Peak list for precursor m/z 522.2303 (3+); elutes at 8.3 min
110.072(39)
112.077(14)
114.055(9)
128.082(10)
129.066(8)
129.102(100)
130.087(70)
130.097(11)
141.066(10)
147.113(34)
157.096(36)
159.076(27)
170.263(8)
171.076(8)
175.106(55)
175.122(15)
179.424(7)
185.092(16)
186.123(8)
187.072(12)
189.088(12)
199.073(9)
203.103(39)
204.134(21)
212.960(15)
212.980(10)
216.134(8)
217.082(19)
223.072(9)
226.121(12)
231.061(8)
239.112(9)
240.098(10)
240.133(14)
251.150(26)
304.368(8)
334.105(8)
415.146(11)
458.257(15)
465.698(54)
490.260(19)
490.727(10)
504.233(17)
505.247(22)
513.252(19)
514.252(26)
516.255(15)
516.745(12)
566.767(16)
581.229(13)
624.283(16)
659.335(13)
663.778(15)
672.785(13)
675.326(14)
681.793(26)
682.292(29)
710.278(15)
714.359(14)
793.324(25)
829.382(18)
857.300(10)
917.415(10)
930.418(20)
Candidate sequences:
* TTDDTTTDSHSAQGK	very high
PTMs: none | Error: +2.7 ppm | Intensity explained: 45% | Protein match: tRNA (guanine(27)-N(2))-dimethyltransferase (TRMT1L, A5D7S3) | Protein positions: 599-613 | Taxon: Bos taurus | Observed mass: 1563.669 Da
Interpreted peaks:
110.072  imm(H)
129.102  y1-H2O
130.087  y1-NH3
147.113  y1
175.106  a2
185.092  b2-H2O
186.123  y2-H2O
203.103  b2
204.134  y2
415.146  b4-H2O
490.260  y5
566.767  y11^2
624.283  y12^2
672.785  y13-H2O^2
681.793  y13^2
682.292  y13^2+i
714.359  y7
829.382  y8

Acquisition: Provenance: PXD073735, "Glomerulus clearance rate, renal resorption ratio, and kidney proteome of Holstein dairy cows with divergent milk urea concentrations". The material is from Bos taurus. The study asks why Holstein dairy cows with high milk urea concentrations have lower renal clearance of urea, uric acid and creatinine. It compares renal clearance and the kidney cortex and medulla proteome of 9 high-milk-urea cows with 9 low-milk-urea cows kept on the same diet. Sample details: strain: German Holstein; material: kidney cortex and medulla; medium: total mixed ration, 15% crude protein. Digest: trypsin. The measurements were made on Q Exactive HF.